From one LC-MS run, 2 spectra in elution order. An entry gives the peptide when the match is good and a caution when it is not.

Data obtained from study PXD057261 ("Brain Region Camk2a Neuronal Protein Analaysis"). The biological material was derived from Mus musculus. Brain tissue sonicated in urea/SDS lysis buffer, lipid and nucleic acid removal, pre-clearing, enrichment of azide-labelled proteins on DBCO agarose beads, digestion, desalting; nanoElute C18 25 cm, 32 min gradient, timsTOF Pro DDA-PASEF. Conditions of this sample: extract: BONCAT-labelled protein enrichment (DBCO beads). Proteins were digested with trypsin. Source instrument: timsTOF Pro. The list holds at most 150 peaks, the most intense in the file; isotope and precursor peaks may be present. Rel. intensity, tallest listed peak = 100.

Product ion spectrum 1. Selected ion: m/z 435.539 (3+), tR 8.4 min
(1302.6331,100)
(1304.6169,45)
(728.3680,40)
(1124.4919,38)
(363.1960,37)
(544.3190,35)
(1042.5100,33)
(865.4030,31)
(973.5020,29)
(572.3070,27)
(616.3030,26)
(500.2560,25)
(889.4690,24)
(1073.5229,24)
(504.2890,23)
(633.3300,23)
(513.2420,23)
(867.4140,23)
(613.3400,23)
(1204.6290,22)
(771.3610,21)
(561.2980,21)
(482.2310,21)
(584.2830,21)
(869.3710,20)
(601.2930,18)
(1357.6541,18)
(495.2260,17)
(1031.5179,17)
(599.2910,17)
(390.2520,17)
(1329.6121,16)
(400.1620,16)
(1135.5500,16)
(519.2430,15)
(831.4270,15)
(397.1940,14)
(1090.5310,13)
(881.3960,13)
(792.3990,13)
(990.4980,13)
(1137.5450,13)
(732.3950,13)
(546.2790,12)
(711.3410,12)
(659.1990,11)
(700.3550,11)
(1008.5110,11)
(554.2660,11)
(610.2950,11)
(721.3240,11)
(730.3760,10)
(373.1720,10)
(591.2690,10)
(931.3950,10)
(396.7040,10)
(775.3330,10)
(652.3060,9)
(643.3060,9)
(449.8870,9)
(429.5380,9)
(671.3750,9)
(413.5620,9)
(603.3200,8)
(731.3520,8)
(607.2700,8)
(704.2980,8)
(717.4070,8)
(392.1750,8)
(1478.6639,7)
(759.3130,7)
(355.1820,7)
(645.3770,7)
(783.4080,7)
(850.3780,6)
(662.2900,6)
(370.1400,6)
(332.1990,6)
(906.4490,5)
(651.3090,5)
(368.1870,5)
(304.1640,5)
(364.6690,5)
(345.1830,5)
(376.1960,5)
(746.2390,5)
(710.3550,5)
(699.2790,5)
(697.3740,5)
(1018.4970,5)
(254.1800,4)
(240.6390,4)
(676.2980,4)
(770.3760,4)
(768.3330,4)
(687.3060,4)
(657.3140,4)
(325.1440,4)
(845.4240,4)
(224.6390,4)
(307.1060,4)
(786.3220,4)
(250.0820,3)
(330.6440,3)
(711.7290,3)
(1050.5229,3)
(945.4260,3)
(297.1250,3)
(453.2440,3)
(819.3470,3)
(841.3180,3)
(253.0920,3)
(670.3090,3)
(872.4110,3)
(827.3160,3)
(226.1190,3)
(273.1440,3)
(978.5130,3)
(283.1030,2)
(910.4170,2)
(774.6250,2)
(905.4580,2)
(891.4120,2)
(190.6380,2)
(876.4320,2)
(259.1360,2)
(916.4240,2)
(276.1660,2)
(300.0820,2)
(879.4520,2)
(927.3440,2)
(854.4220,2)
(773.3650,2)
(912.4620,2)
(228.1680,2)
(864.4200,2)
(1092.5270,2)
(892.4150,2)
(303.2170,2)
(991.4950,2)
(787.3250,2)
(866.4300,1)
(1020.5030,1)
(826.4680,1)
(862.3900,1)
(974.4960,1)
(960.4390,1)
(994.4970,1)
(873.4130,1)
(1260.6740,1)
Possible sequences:
  [+27.9949]-AYHLAC[+57.0215]KEER (30%)
  something else (70%)
Marked peaks: 304.1640 = y2, 561.2980 = y4, 721.3240 = y5, 905.4580 = y7, 1042.5100 = y8, 400.1620 = b3, 513.2420 = b4, 584.2830 = b5, 872.4110 = b7, 704.2980 = y5-NH3, 775.3330 = y6-NH3, 429.5380 = parent-H2O^3, 873.4130 = b7 13C

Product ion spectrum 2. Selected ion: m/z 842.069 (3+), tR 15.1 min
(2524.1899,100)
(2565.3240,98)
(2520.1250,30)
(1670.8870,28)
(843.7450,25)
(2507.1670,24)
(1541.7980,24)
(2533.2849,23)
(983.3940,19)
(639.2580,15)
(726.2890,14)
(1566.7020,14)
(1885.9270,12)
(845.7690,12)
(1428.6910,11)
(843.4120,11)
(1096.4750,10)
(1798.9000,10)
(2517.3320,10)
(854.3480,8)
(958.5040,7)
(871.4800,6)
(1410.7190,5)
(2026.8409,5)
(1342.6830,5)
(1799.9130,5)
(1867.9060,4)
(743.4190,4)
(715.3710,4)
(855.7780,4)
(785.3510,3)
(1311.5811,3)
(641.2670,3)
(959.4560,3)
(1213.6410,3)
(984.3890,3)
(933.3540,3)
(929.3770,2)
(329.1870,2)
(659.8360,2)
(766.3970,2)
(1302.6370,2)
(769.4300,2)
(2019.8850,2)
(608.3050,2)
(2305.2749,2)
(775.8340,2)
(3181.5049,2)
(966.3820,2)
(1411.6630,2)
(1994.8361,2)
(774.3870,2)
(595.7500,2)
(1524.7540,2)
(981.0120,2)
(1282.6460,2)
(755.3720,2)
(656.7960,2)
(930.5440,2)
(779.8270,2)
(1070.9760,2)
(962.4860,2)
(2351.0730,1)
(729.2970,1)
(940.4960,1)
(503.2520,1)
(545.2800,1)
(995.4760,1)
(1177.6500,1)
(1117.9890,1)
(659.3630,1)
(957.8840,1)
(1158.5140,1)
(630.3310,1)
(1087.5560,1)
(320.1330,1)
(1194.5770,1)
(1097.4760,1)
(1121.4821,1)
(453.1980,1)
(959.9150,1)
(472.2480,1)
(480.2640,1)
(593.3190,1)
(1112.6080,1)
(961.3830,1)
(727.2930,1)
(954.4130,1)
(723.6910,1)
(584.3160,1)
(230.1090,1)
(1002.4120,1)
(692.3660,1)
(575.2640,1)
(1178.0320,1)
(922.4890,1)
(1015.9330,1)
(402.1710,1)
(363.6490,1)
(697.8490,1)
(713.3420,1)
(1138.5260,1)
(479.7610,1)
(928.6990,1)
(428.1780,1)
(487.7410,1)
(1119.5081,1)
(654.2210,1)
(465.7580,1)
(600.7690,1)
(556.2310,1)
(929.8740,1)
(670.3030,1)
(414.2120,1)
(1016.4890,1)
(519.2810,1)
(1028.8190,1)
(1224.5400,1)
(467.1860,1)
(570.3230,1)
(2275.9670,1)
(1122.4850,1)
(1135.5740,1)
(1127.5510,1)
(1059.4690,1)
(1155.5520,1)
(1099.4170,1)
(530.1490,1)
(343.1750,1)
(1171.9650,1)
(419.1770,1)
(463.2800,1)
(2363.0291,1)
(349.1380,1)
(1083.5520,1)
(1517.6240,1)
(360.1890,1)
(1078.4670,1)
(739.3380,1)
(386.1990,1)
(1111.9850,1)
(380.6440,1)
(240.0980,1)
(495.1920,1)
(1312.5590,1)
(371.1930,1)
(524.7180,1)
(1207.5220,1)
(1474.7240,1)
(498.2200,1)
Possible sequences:
  TARPFGIQSPGTSQIEQSPM[+15.9949]M[+31.9898]GR (80%)
  TARPFGIQSPGTSQIEQSP[+15.9949]MM[+31.9898]GR (5%)
  something else (15%)
The fragments leave the site open.
Marked peaks for the first candidate: 639.2580 = y5, 320.1330 = y5^2, 726.2890 = y6, 363.6490 = y6^2, 854.3480 = y7, 983.3940 = y8, 1096.4750 = y9, 1224.5400 = y10, 1311.5811 = y11, 1566.7020 = y14, 329.1870 = b3, 630.3310 = b6, 743.4190 = b7, 871.4800 = b8, 958.5040 = b9, 479.7610 = b9^2, 1213.6410 = b12, 1541.7980 = b15, 1798.9000 = b17, 1885.9270 = b18, 575.2640 = y5-CH4SO, 966.3820 = y8-NH3, 1078.4670 = y9-H2O, 1207.5220 = y10-NH3, 940.4960 = b9-H2O, 519.2810 = b10-H2O^2, 1282.6460 = b13-H2O, 1410.7190 = b14-H2O, 1524.7540 = b15-NH3, 1867.9060 = b18-H2O, 1138.5260 = b21-NH3^2, 2524.1899 = parent, 371.1930 = internal-QIE, 727.2930 = y6 13C, 984.3890 = y8 13C, 1097.4760 = y9 13C, 1799.9130 = b17 13C